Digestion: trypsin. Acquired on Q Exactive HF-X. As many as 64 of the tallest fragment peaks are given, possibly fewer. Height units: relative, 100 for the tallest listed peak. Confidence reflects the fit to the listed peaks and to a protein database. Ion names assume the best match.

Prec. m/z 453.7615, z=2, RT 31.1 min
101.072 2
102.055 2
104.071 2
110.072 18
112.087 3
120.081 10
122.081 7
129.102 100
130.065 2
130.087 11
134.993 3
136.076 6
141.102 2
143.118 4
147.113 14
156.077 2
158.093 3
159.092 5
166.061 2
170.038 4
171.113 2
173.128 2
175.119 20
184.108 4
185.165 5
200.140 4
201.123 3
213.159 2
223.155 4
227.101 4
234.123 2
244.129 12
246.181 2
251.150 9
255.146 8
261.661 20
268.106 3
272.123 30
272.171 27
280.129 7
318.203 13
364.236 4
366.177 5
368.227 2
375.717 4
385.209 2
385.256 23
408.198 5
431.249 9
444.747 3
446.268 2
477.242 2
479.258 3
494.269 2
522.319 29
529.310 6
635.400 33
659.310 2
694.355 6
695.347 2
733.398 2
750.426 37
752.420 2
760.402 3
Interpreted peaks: a1 129.102, y6 750.426, y5 635.400, b2 272.123, y4 522.319, y2 272.171, y3 385.256, y1 175.119, y4^2 261.661, immonium H 110.072, y5^2 318.203, a2 244.129, int LH 251.150, y2-NH3 255.146, int DLH 366.177, int LH-CO 223.155, int LHL 364.236, y6^2 375.717, int DLHL 479.258, y1-NH3 158.093, immonium R-NH3 112.087, b3 385.209, y3-NH3 368.227, y6-NH3 733.398
Shortlist:
1. [+57.0215]-VDLHLPR 0.90
Modifications: carbamidomethylation on the N-terminus
Formula: C40H67N13O11
Precursor mass error: +0.2 ppm
Matched intensity: 72%
Bonds covered: 6 of 6
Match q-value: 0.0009
Neutral mass: 905.508 Da
Residues the ladder does not order: none